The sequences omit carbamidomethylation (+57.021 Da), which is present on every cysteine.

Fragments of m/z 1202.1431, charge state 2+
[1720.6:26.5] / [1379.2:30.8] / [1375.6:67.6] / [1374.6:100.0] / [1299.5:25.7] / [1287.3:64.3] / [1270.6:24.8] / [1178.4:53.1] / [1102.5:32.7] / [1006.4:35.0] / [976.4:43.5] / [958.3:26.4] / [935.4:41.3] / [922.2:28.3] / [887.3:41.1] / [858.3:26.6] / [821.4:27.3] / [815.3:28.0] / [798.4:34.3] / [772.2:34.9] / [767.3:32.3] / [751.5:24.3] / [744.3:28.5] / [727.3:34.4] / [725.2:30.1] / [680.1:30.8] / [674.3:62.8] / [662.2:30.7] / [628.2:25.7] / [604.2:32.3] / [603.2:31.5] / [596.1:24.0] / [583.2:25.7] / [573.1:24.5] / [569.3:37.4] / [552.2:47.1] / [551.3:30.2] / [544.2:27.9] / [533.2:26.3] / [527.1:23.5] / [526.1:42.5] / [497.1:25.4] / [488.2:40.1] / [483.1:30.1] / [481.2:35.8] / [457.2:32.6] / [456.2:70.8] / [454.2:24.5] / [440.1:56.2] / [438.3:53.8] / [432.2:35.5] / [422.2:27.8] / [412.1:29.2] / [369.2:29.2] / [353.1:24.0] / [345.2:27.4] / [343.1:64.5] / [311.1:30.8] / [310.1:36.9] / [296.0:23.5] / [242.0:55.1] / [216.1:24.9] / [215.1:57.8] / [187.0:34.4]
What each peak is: 187.0 is a2, 215.1 is b2, 310.1 is b3-H2O, 456.2 is b4, 488.2 is y4, 551.3 is b5-H2O, 552.2 is b5-NH3, 569.3 is b5, 603.2 is y5, 674.3 is y6, 767.3 is b7-NH3 or y15²⁺, 821.4 is y7, 935.4 is y8, 958.3 is b9, 1006.4 is y9, 1178.4 is y11, 1374.6 is y13, 1375.6 is y13 iso1, 1720.6 is y17
Proposed peptide: ITIQLNTSSAPVTAANFADLVEK
Certainty: 99%
Modifications: none
Monoisotopic mass: 2402.2693 Da
Error: +1.0 ppm
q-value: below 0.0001
From protein: peptidylprolyl isomerase (Tery_2705, Q111D0)
Location: 105-127
Organism: Trichodesmium erythraeum

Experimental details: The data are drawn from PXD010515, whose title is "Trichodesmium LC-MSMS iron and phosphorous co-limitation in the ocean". Source species: Trichodesmium erythraeum IMS101. Recorded for this sample: strain: IMS101. The digesting enzyme was trypsin. Instrument: Orbitrap Fusion. The fragment scans are low resolution (about ±0.5 m/z).